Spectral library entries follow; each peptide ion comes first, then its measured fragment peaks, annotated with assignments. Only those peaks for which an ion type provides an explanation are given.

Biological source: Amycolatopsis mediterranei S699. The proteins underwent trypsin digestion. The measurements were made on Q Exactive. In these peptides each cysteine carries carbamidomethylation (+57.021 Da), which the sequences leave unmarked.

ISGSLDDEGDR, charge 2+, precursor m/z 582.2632
84.045 417 imm(E-H2O)
86.097 10000 imm(L/I)
145.061 357 SG internal
173.128 3433 a(2)
175.119 1625 y(1)
183.112 593 b(2)-H2O
201.123 2401 b(2)
230.149 349 a(3)
232.093 470 SGS internal
240.134 935 b(3)-H2O
327.166 480 b(4)-H2O
347.167 880 y(3)
476.208 1490 y(4)
591.236 1729 y(5)
706.262 2761 y(6)
819.349 1541 y(7)
906.380 901 y(8)
963.400 4153 y(9)
1032.414 483 y(10)-H2O
1050.431 4985 y(10)
Assignment confidence: 99%

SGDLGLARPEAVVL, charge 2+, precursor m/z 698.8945
132.102 1890 y(1)
231.170 9412 y(2)
260.087 10000 b(3)
298.138 1110 PEA internal
345.177 1210 a(4)
373.173 1186 b(4)
525.267 1296 b(6)-H2O
770.409 1206 b(8)
854.502 2700 y(8)
1024.607 2219 y(10)
1067.536 3621 b(11)
1166.623 4147 b(12)
Assignment confidence: 99%